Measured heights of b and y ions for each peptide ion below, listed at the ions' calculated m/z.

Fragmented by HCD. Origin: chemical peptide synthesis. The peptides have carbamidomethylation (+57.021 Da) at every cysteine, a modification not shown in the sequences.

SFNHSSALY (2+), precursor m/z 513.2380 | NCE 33
- 182.081, 10000 y1
- 235.108, 100 b2
- 295.165, 1200 y2
- 366.159, 100 b7 2+
- 486.210, 1200 b4
- 573.242, 1500 b5
- 660.274, 1300 b6
- 731.311, 4399 b7
- 844.395, 1100 b8

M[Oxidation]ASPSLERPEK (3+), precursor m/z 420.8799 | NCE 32
- 147.113, 1100 y1
- 219.080, 300 b2
- 265.158, 100 y4 2+
- 276.155, 100 y2
- 306.112, 700 b3
- 373.208, 900 y3
- 386.222, 300 y6 2+
- 429.738, 1100 y7 2+
- 478.264, 10000 y8 2+
- 529.309, 1100 y4
- 658.352, 2800 y5
- 771.436, 3601 y6
- 858.468, 10000 y7
- 955.521, 1700 y8

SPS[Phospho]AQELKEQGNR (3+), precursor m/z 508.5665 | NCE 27
- 175.119, 1944 y1
- 185.092, 9166 b2
- 346.183, 2776 y3
- 352.090, 556 b3
- 366.193, 3332 y6 2+
- 422.735, 5831 y7 2+
- 423.128, 556 b4
- 474.242, 4444 y4
- 487.257, 4722 y8 2+
- 525.729, 556 b9 2+
- 551.186, 833 b5
- 551.286, 3332 y9 2+
- 586.805, 7220 y10 2+
- 603.284, 8054 y5
- 670.304, 10000 y11 2+
- 680.229, 2222 b6
- 718.830, 556 y12 2+
- 731.379, 2500 y6
- 793.313, 556 b7
- 844.464, 1111 y7
- 973.506, 1111 y8